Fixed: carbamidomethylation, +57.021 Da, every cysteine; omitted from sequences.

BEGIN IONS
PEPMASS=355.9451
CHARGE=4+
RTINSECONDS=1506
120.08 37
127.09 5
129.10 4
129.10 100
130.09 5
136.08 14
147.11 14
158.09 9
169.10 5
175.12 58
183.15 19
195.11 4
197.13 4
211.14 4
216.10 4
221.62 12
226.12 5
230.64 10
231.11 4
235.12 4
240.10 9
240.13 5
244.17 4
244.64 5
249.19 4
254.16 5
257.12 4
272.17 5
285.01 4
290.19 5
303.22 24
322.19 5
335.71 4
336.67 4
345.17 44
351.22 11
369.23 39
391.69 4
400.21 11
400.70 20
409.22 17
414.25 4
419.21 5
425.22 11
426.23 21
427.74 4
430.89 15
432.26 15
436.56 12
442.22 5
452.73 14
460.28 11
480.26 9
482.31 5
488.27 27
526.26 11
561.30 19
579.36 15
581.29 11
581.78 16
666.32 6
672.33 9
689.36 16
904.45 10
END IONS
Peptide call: IKQFSQQEEKR (0.99)
PTMs: none
Matched intensity: 37%
Cleavages seen: 8 of 10
Residues the ladder does not order: K2-Q3, S5-Q6
Matched peaks: 120.08 [Imm-F], 158.09 [y1-NH3], 175.12 [y1], 303.22 [y2], 336.67 [y5-NH3^2], 400.21 [y6-H2O^2], 400.70 [y6-NH3^2], 414.25 [y3-H2O], 432.26 [y3], 436.56 [y10^3], 452.73 [y7^2], 526.26 [y8^2], 561.30 [y4], 581.29 [y9-H2O^2], 581.78 [y9-NH3^2], 672.33 [y5-NH3], 689.36 [y5], 904.45 [y7]

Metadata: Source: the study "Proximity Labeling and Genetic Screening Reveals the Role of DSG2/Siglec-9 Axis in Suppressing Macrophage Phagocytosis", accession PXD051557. Species: Homo sapiens. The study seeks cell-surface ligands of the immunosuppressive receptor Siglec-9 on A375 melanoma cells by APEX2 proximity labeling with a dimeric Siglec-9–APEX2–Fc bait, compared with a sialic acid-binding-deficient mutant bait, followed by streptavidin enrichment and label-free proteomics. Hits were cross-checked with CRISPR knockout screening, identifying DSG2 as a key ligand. Conditions of this sample: strain: A375 melanoma cell line; material: cells; extract: streptavidin enrichment of biotinylated proteins. The digesting enzyme was trypsin. The instrument was Q Exactive, and the fragmentation method was HCD.